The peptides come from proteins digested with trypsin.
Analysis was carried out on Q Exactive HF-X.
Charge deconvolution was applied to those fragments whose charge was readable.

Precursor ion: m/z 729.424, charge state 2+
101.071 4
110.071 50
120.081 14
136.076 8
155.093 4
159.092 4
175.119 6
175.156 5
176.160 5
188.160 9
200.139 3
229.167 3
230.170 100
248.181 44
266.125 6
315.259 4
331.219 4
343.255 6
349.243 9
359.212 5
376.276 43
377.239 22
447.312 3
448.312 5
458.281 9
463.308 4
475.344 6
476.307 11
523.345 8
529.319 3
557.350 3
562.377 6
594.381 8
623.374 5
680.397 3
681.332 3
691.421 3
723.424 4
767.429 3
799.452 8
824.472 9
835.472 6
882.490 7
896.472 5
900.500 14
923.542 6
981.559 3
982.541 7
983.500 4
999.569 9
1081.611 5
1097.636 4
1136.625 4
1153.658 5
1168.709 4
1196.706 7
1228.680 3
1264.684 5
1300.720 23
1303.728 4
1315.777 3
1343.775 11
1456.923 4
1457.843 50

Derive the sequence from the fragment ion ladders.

The neutral mass is 1456.833 Da for the 2+ precursor at m/z 729.424.

y series, read from the C-terminus, starting from water plus a proton (19.018):
y1 376.276: +357.258 = K(+229.16)
y2 475.344: +99.068 = V
y3 562.377: +87.033 = S
y4 691.421: +129.044 = E
y6 835.472: +144.051 = a gap that fits G + S (order open)
y7 982.541: +147.069 = F
y8 1081.611: +99.070 = V
Interval from the last y ion to the full peptide (MH+): 376.23 = F with the terminal +229.16

The b ladder begins at 1.007 (a proton) and is read from the N-terminus:
b1 377.239: +376.232 = F with the terminal +229.16
b2 476.307: +99.068 = V
b3 623.374: +147.067 = F
b4 680.397: +57.023 = G
b5 767.429: +87.032 = S
b6 896.472: +129.043 = E
b7 983.500: +87.028 = S
Gap from the last b ion to MH+ - H2O: 456.33 = a gap that fits K(+229.16) + V (order open)

Match = [+229.1629]-FVFGSESVK[+229.1629], mass (calc.) = 1456.833 Da.

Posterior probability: 99%
Explained peaks: [(230.170, "whole tag"), (1457.843, "precursor"), (376.276, "y(1)"), (377.239, "b(1)"), (120.081, "immonium F"), (476.307, "b(2)"), (349.243, "a(1)"), (982.541, "y(7)"), (562.377, "y(3)"), (835.472, "y(6)"), (475.344, "y(2)"), (448.312, "a(2)"), (623.374, "b(3)"), (1081.611, "y(8)"), (896.472, "b(6)"), (983.500, "b(7)"), (680.397, "b(4)"), (767.429, "b(5)"), (691.421, "y(4)")]